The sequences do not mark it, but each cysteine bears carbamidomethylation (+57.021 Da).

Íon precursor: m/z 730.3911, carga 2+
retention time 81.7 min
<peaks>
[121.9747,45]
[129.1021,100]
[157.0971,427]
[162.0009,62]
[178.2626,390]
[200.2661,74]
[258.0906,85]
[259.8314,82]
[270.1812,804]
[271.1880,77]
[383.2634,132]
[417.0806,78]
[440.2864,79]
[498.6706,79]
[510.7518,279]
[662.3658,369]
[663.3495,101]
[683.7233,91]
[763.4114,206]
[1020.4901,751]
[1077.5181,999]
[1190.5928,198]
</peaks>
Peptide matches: {"[+43.0058]-LLLGPCTPVQYR": "probable"}
Modified residues: carbamylation on the N-terminus | Theoretical neutral mass: 1458.7653 Da | Precursor mass error: +1.6 ppm | Backbone bonds with an ion: 6 of 11 | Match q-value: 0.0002 | Precursor neutral mass: 1458.768 Da | Order not fixed by the main ion series: P5-C6, P8-R12
Peak identities: 129.1021: a1, 157.0971: b1, 258.0906: internal PC, 270.1812: b2, 383.2634: b3, 440.2864: b4, 510.7518: y8^2, 662.3658: y5, 763.4114: y6, 1020.4901: y8, 1077.5181: y9, 1190.5928: y10

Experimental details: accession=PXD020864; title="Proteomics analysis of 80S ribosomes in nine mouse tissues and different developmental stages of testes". Sampled organism(s): Mus musculus. The study profiles the protein composition of 80S monosomes purified from nine adult mouse tissues to look for tissue-specific ribosome heterogeneity. It also profiles testes at 1, 2, 3 and 4 weeks after birth to follow ribosome composition during testis development. Proteins were digested with trypsin. The measurements used Orbitrap Fusion Lumos as the mass spectrometer and HCD for fragmentation.